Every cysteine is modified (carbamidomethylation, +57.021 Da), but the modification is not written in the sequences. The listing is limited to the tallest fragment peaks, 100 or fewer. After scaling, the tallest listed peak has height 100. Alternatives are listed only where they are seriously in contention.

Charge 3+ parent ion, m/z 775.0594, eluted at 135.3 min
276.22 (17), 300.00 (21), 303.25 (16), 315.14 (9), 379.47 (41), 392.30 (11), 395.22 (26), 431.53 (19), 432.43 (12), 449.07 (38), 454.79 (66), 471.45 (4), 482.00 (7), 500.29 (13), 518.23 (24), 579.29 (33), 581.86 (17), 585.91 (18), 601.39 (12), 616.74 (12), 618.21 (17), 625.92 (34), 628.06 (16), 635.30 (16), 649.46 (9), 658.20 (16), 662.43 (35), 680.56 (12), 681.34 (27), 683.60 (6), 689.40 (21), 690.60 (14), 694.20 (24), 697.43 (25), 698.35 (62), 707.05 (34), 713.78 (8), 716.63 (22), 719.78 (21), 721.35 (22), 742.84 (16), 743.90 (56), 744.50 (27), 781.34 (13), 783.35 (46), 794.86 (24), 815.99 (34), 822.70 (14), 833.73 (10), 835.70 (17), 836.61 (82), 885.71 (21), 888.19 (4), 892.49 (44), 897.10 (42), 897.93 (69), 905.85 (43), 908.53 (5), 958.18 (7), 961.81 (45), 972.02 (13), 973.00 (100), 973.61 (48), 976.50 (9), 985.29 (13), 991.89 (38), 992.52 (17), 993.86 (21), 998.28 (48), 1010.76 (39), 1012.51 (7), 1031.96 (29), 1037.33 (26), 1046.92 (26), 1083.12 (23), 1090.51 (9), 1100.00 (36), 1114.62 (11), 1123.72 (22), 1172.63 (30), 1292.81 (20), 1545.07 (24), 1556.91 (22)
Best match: LSFTSVGSLTTGYTQSSQVFGR
Est. probability: 90%
Lower-ranked matches: none in contention
Mods: none
Elemental formula: C102H159N27O35
Calculated monoisotopic mass: 2322.1492 Da
Mass error: +3.1 ppm
Bonds covered: 9 of 21
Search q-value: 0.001
Annotation:
973.00 → b19++
454.79 → y8++
892.49 → b9
379.47 → y3
449.07 → b4
815.99 → b16++
1172.63 → y10
1046.92 → b20++
518.23 → b5-H2O
716.63 → y13++
885.71 → y17-H2O++
992.52 → y9-NH3
635.30 → b6
658.20 → b13++
908.53 → y8

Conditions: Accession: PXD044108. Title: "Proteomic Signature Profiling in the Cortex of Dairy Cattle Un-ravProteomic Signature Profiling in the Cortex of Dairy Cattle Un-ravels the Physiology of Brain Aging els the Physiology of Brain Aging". Sample organism: Bos taurus. Recorded for this sample: material: brain cortex; health: healthy; treatment: aged (16-24 years). Peptides were produced with trypsin as the protease. The instrument in this experiment was LTQ Orbitrap; ions were fragmented by CID. Fragment masses are of low resolution, good to about 0.5 m/z.